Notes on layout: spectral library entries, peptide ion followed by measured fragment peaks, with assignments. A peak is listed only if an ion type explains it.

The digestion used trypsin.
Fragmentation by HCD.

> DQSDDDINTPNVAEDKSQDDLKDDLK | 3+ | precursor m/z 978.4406
[129.101:0.099] y1-H2O
[216.097:0.166] a2
[226.082:0.124] b2-H2O
[227.066:0.288] b2-NH3
[244.092:0.924] b2
[260.196:0.228] y2
[331.124:0.147] b3
[375.224:0.091] y3
[433.119:0.259] int. SDDD
[446.151:0.115] b4
[490.249:0.140] y4
[618.346:0.093] y5
[658.195:0.114] b6-H2O
[676.203:0.216] b6
[731.427:0.099] y6
[810.393:0.189] y14(2+)
[965.470:1.000] y17(2+)
[1015.996:0.336] y18(2+)
[1064.015:0.132] y19-H2O(2+)
[1064.505:0.239] y19-NH3(2+)
[1073.016:0.619] y19(2+)
[1121.049:0.100] y20-NH3(2+)
[1129.556:0.192] y20(2+)
[1176.562:0.135] y10
[1187.073:0.176] y21(2+)
[1244.593:0.149] y22(2+)
[1245.089:0.312] y22(2+) iso1
[1302.109:0.110] y23(2+)
[1304.668:0.095] y11
[1336.605:0.112] y24-H2O(2+)
[1345.627:0.422] y24(2+)
[1619.763:0.145] y14
Posterior probability: 99%

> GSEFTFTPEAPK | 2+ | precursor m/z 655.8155
[120.080:0.218] Imm-F
[127.050:0.312] b2-H2O
[129.102:0.059] y1-H2O
[145.060:0.207] b2
[147.113:0.068] y1
[199.071:0.087] int. SE-H2O
[217.081:0.059] int. SE
[221.128:0.140] int. FT-CO
[226.154:0.080] y2-H2O
[227.102:0.092] int. PE
[231.112:0.117] int. FT-H2O
[244.165:0.654] y2
[249.123:0.322] int. FT
[256.092:0.721] b3-H2O
[274.102:0.329] b3
[277.118:0.100] int. EF
[298.139:0.270] int. PEA
[315.202:0.294] y3
[393.176:0.087] a4
[399.186:0.108] int. TPEA
[421.170:0.064] b4
[504.208:0.089] b5-H2O
[510.262:0.080] y9-H2O(2+)
[522.219:0.069] b5
[541.297:1.000] y5
[642.344:0.551] y6
[647.303:0.094] p-NH3(2+)
[771.404:0.061] y7-H2O
[789.413:0.689] y7
[872.449:0.089] y8-H2O
[890.460:0.973] y8
[1019.515:0.081] y9-H2O
[1037.528:0.456] y9
Posterior probability: 99%

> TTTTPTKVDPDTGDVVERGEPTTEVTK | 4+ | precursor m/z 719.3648
[129.102:0.182] y1-H2O
[130.086:0.377] y1-NH3
[147.113:0.116] y1
[175.107:0.720] a2
[185.092:0.319] b2-H2O
[203.102:0.598] b2
[230.149:0.092] y2-H2O
[248.160:0.220] y2
[286.139:0.259] b3-H2O
[327.202:0.173] int. PTK
[387.186:0.155] b4-H2O
[426.270:0.093] int. PTKV
[541.298:0.223] int. PTKVD
[643.983:0.150] y18(3+)
[644.318:0.213] y18(3+) iso1
[722.883:0.125] y13(2+)
[758.046:0.097] y21(3+)
[775.418:0.099] y7
[808.908:0.201] y15(2+)
[824.081:0.476] y23(3+)
[824.414:1.000] y23(3+) iso1
[857.763:0.168] y24(3+)
[858.096:0.327] y24(3+) iso1
[859.431:0.285] y16(2+)
[891.447:0.144] y25(3+)
[891.779:0.413] y25(3+) iso1
[916.945:0.106] y17(2+)
[945.491:0.122] b9
[956.466:0.086] y18-H2O(2+)
[965.472:0.574] y18(2+)
[965.972:0.743] y18(2+) iso1
[1022.983:0.261] y19(2+)
[1072.520:0.165] y20(2+)
Posterior probability: 99%